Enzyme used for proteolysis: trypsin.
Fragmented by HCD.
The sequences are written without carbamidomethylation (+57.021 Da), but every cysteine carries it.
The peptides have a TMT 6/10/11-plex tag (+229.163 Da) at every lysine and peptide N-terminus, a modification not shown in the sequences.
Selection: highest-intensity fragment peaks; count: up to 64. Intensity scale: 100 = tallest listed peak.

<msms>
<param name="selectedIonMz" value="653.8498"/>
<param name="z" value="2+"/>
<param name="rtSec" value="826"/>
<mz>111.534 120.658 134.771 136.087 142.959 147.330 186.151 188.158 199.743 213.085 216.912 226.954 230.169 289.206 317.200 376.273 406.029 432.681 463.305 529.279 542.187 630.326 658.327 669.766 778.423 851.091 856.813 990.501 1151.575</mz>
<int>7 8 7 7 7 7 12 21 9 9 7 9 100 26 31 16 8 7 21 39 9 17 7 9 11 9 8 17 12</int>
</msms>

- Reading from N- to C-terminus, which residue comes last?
  Lysine, i.e. K.

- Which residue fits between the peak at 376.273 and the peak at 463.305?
  It works out to 87.032, which fits serine (S) (residue mass 87.032).

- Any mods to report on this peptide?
  Modifications to report: none.

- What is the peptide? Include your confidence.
    SPDEWSK (98%)

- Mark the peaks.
  whole tag	230.169
b3	529.279
b1	317.200
a1	289.206
y2	463.305
y6	990.501
a4	630.326
y1	376.273
y4	778.423
b4	658.327

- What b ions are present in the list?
  b1, b3 and b4.